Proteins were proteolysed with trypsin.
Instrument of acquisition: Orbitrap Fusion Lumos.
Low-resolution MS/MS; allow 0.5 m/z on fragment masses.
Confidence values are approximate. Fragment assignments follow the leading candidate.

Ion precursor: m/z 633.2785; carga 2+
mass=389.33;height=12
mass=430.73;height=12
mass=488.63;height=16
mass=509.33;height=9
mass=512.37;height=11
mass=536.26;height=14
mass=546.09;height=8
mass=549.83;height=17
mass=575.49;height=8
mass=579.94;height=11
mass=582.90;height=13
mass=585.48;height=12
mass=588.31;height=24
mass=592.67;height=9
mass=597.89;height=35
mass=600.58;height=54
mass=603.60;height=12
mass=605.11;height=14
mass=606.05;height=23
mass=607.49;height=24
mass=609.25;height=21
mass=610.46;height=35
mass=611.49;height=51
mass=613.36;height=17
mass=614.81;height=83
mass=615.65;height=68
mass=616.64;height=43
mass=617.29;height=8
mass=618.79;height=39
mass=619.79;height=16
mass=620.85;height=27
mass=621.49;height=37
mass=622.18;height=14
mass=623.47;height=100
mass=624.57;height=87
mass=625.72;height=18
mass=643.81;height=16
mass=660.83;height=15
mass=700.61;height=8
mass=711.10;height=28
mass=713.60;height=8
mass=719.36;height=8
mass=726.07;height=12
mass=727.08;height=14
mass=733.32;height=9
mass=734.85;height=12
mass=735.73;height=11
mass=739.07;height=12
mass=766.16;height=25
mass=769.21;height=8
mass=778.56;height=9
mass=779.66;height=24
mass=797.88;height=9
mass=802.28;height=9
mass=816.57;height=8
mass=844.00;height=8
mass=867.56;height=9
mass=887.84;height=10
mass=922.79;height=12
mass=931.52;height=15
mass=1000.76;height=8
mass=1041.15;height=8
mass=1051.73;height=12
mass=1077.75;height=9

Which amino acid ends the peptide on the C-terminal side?
K, that is, lysine.

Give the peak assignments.
ion	m/z
b9	931.52

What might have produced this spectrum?
VDEGSQEADSTK
Estimated confidence: high
Alternatives: nothing close

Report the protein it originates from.
Late embryogenesis abundant protein LEA-2 subgroup domain-containing protein (SELMODRAFT_233963, D8SG65), residues 82 to 93.

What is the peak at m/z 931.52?
m/z 931.52 corresponds to b9, i.e. the first 9 residues (VDEGSQEAD), charge 1+.

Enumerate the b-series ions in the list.
b9.

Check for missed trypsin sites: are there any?
No site was missed.